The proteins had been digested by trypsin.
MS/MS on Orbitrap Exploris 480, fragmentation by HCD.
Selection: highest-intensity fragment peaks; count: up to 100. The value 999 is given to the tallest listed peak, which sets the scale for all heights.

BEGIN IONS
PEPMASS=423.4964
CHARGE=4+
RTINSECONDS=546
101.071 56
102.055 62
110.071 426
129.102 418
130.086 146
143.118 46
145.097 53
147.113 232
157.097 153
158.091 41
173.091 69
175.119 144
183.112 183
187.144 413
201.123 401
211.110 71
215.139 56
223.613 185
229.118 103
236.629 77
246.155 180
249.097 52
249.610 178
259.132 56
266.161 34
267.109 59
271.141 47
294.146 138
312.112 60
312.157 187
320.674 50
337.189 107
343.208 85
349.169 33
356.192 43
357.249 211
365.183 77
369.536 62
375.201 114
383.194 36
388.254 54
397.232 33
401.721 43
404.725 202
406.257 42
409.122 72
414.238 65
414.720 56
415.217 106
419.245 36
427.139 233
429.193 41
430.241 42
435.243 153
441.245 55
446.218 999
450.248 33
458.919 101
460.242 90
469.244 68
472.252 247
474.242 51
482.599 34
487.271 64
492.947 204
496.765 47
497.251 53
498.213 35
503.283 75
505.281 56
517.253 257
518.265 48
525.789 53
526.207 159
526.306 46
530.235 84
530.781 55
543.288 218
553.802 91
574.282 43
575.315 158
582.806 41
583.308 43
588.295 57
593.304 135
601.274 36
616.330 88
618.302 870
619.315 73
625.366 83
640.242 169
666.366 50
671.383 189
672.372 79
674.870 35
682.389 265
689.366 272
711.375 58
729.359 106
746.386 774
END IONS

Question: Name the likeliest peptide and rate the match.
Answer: TIKKNPQGLAHDAAVK
Match confidence: very strong, 99%

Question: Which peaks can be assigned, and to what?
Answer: imm Q 101.07, imm H 110.07, y1-H2O 129.10, y1-NH3 130.09, y1 147.11, a2 187.14, b2 215.14, y6-NH3(2+) 312.16, y6(2+) 320.67, y10(3+) 337.19, y7(2+) 356.19, y11(3+) 369.54, y4 388.25, b7-NH3(2+) 397.23, prec-NH3(4+) 419.25, b12(3+) 435.24, y9(2+) 441.25, y13(3+) 450.25, b13(3+) 458.92, b14(3+) 482.60, y14(3+) 492.95, y10-NH3(2+) 496.77, y5 503.28, y10(2+) 505.28, y11(2+) 553.80, y13(2+) 674.87, y7 711.38

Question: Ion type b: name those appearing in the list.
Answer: b2, b12, b13 and b14.